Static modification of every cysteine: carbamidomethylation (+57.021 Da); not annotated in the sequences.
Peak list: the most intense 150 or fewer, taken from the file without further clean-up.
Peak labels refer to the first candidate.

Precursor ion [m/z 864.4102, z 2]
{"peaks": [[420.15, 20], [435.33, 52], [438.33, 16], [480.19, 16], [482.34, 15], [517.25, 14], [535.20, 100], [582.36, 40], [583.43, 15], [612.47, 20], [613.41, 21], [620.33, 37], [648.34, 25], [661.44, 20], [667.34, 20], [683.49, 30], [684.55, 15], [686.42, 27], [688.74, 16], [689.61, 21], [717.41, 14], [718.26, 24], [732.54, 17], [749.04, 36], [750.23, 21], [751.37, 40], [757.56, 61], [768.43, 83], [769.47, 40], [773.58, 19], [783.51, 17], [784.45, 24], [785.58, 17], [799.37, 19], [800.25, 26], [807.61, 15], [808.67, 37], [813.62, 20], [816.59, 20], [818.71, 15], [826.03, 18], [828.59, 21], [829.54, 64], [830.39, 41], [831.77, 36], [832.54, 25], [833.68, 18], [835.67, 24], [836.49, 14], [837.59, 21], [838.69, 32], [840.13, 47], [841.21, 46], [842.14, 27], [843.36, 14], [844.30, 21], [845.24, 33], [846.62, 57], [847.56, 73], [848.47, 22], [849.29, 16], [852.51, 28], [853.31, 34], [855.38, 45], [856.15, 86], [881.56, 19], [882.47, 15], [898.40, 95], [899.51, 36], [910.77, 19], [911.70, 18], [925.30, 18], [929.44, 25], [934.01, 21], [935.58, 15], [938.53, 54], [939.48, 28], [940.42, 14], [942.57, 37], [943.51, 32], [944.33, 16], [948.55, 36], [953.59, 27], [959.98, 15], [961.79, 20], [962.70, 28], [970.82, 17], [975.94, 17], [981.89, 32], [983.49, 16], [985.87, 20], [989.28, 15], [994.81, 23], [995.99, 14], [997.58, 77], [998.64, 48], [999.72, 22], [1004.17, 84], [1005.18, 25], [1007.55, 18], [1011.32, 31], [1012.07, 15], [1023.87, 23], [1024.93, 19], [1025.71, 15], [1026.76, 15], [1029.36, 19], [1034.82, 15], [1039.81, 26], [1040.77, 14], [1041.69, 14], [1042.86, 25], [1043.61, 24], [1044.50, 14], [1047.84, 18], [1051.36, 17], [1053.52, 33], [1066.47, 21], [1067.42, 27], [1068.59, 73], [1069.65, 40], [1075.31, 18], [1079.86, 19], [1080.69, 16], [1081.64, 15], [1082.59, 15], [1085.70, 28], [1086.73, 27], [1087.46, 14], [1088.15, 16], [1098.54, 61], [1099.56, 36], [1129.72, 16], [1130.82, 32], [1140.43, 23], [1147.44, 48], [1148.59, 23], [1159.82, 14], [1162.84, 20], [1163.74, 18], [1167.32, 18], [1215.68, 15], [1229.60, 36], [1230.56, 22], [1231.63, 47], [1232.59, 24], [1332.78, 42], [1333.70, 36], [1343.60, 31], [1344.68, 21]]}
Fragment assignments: {"438.33": "y4", "667.34": "y6", "768.43": "y7", "881.56": "y8", "938.53": "y9", "1098.54": "y10", "1229.60": "y11", "1343.60": "y12", "757.56": "y14²⁺", "847.56": "b8", "482.34": "b5-NH3", "612.47": "b6-H2O", "613.41": "b6-NH3", "855.38": "precursor-H2O²⁺", "769.47": "y7+i", "848.47": "b8+i", "939.48": "y9+i", "1099.56": "y10+i", "1230.56": "y11+i", "1344.68": "y12+i"}
Suggested sequence: TLGLNMCGITNDGFSK
ID confidence: 0.99
Formula: C72H118N20O25S2 | Monoisotopic mass: 1726.8018 Da | Precursor error: +2.3 ppm | Bonds covered: 9 of 15 | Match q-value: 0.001 | Order taken from the database: T1-L2, G3-L4, N11-D12, G13-K16

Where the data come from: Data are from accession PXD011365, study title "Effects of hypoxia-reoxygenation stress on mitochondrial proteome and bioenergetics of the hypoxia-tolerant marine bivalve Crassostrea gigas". Sample organism: Magallana gigas. Recorded for this sample: material: gill mitochondria; extract: phosphoprotein-enriched mitochondrial proteins. Peptides were produced with trypsin as the protease. Fragment masses are of low resolution, good to about 0.5 m/z.